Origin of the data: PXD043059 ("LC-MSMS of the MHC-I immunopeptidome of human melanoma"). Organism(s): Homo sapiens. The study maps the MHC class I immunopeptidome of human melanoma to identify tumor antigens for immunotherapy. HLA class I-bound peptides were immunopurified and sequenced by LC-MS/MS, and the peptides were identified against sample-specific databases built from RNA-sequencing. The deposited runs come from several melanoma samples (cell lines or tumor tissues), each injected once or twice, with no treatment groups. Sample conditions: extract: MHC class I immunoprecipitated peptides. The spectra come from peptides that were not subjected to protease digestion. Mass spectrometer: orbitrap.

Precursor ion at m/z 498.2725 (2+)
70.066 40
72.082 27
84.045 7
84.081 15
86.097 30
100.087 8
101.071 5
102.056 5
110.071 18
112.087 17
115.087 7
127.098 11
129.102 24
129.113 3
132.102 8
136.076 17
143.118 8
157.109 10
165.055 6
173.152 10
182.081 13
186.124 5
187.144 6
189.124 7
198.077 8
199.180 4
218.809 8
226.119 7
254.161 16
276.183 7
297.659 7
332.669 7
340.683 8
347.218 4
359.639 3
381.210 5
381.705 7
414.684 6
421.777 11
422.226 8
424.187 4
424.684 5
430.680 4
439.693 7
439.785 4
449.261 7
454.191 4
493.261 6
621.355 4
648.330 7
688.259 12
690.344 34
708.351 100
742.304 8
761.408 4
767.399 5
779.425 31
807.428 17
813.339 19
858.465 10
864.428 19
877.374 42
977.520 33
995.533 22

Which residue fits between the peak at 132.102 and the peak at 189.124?
Taking the difference yields 57.022, in agreement with glycine (G), residue mass 57.021.

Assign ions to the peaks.
708.351 is b6 | 690.344 is b6-H2O | 779.425 is a7 | 86.097 is imm L/I | 72.082 is imm V | 995.533 is p | 110.071 is imm H | 807.428 is b7 | 112.087 is imm R-NH3 | 422.226 is b3 | 132.102 is y1 | 189.124 is y2 | 297.659 is b5++ | 84.045 is imm Q-NH3 | 493.261 is b4 | 101.071 is imm Q | 129.113 is a1

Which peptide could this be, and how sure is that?
RQHATNVGI
Reliability: 99%

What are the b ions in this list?
b3, b4, b5, b6 and b7.

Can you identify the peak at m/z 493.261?
You are looking at b4 at m/z 493.261, which corresponds to the first 4 residues (RQHA), charge 1+.

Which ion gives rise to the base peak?
m/z 708.351 = b6; the first 6 residues (RQHATN), charge 1+.